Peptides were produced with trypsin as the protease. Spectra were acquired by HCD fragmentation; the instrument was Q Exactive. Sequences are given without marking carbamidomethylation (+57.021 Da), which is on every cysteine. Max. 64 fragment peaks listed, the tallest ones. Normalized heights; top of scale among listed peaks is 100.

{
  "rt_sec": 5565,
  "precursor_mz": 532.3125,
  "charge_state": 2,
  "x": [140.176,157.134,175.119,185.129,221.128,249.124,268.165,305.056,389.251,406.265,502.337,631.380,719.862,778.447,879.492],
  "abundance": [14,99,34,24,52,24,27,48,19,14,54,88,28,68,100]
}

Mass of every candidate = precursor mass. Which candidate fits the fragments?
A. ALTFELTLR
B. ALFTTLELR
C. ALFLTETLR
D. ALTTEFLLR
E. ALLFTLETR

Pick A, ALTFELTLR. b and y ions matched to peaks: 7 for A, 4 for B, 4 for C, 4 for D and 3 for E.

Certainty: high, 99%
Fragment annotation: 157.134: a2, 175.119: y1, 185.129: b2, 221.128: internal TF-CO, 249.124: internal TF, 268.165: b3-H2O, 389.251: y3, 502.337: y4, 631.380: y5, 778.447: y6, 879.492: y7